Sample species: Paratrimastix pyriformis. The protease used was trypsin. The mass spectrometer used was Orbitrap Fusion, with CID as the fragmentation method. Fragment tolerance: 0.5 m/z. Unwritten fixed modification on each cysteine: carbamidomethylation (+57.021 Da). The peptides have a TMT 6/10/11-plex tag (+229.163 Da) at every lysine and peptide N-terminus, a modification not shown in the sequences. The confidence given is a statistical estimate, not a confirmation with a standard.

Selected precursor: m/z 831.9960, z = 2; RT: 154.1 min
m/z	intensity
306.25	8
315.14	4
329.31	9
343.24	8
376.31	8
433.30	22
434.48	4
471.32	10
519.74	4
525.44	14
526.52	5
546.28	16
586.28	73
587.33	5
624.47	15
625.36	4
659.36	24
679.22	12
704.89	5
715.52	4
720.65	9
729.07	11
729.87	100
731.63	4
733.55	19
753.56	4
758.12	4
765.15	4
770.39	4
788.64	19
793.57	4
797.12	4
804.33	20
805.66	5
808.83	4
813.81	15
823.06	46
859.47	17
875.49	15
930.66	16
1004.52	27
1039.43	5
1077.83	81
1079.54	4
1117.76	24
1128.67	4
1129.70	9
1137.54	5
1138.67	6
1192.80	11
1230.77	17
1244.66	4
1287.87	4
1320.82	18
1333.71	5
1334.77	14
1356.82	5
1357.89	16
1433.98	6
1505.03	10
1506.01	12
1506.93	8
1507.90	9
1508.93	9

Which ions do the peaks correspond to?
mz,ion
376.31,y1
433.30,y2
546.28,y3
659.36,y4
788.64,y5
859.47,y6
930.66,y7
1077.83,y8
1192.80,y9
1320.82,y10
343.24,b1
471.32,b2
586.28,b3
733.55,b4
804.33,b5
875.49,b6
1004.52,b7
1117.76,b8
1230.77,b9
1287.87,b10
770.39,y5-18
715.52,b4-18
315.14,a1
823.06,parent-18^2
434.48,y2 M+1
587.33,b3 M+1

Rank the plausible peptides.
LQDFAAELLGK
Posterior probability: 0.99
Not ruled out: n/a

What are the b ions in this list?
b1, b2, b3, b4, b5, b6, b7, b8, b9 and b10.

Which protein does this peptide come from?
Threonine aldolase (PAPYR_2515, A0ABQ8USL0), residues 376 to 386 (shared; other genes: 1).